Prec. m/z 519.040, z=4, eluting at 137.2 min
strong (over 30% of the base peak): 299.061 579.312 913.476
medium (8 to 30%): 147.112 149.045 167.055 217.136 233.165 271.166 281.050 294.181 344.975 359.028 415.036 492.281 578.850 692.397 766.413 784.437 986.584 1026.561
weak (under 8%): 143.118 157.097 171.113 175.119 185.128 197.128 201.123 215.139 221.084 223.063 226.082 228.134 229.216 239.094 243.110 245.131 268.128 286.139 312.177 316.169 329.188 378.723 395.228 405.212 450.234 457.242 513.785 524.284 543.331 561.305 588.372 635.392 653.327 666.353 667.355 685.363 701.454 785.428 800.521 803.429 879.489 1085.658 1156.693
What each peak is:
- 147.112: y1
- 294.181: y2
- 395.228: y3
- 492.281: y4
- 579.312: y5
- 692.397: y6
- 685.363: b6
- 784.437: b7
- 913.476: b8
- 457.242: b8++
- 1026.561: b9
- 513.785: b9++
- 561.305: y5-H2O
- 803.429: y7-NH3
- 667.355: b6-H2O
- 233.165: a2
- 268.128: internal SPT-H2O
- 286.139: internal SPT
Best match: FLSHSLVELLNQISPTFK (99%)
Mods: none; Elemental formula: C97H153N23O27; Calculated monoisotopic mass: 2072.1306 Da; Bond coverage: 10 of 17; Measured neutral mass: 2072.131 Da; Order not shown by the fragments: F1-L6, L10-Q12

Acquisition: The study covers Homo sapiens and Mus musculus. Enzymatic digestion was performed using trypsin. Data acquired on Q Exactive.